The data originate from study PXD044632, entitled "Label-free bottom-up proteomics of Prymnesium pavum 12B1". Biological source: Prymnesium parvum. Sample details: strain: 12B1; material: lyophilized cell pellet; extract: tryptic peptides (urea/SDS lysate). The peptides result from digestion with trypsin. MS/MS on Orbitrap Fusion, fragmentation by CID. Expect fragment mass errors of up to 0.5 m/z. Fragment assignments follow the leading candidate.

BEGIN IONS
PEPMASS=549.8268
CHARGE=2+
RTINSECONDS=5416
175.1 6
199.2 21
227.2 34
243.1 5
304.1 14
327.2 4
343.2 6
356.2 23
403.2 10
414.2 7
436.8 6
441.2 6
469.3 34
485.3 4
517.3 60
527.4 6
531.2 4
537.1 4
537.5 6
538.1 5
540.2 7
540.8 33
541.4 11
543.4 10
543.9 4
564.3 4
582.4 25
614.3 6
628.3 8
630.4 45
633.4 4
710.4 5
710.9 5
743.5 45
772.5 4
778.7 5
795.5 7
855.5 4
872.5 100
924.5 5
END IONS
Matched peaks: y7 at 872.5, y4 at 517.3, y6 at 743.5, y5 at 630.4, b2 at 227.2, b4 at 469.3, precursor-H2O++ at 540.8, b5 at 582.4, b3 at 356.2, a2 at 199.2, y2 at 304.1, y3 at 403.2, b7 at 795.5, y7++ at 436.8, y1 at 175.1, b8 at 924.5, b5-H2O at 564.3, y7-NH3 at 855.5
Peptide call: LLELLNVER, confident, 99%
Modified residues: none
Precursor mass error: -4.9 ppm
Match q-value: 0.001
Protein: Tetratricopeptide repeat protein 21B (AB1Y20_005173, A0AB34J3V1)
Residues: 1153-1161
Organism: Prymnesium parvum